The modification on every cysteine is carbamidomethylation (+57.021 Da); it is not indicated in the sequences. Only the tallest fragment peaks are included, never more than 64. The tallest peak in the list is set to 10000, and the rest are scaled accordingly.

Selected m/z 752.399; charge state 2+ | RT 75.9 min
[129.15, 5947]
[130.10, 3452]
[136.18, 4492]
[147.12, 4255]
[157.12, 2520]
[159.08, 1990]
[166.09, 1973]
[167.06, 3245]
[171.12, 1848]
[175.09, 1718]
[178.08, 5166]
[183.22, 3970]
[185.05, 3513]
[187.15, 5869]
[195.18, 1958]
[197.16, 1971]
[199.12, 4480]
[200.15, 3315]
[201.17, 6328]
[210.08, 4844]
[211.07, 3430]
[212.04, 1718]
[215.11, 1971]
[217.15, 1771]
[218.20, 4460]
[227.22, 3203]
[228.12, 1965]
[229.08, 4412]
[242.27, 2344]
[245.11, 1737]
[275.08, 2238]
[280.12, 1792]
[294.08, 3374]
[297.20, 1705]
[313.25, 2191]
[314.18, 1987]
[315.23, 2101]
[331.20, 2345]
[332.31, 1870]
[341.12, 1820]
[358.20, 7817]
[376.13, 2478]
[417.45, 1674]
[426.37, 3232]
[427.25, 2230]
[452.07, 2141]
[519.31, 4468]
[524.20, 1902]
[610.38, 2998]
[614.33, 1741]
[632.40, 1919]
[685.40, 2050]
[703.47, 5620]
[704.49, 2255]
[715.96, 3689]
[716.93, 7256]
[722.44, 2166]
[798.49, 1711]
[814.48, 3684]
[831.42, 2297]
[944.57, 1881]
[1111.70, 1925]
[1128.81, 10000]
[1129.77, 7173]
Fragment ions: 147.12 = y1, 218.20 = y2, 331.20 = y3, 519.31 = y5, 632.40 = y6, 703.47 = y7, 831.42 = y8, 944.57 = y9, 1128.81 = y11, 229.08 = b2, 376.13 = b3, 129.15 = y1-18, 313.25 = y3-18, 614.33 = y6-18, 685.40 = y7-18, 358.20 = b3-18, 201.17 = a2, 704.49 = y7 isotope, 1129.77 = y11 isotope
Peptide call: EVM[Oxidation]PSIQALGMLAK
Est. probability: 0.99
Theoretical neutral mass: 1502.7837 Da
Cleavages seen: 10 of 13
Neutral mass: 1502.783 Da
Order not shown by the fragments: E1-V2, P4-S5, G10-M11

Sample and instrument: The protease here was trypsin. The peptide ions were fragmented by HCD. Fragment masses are of low resolution, good to about 0.5 m/z.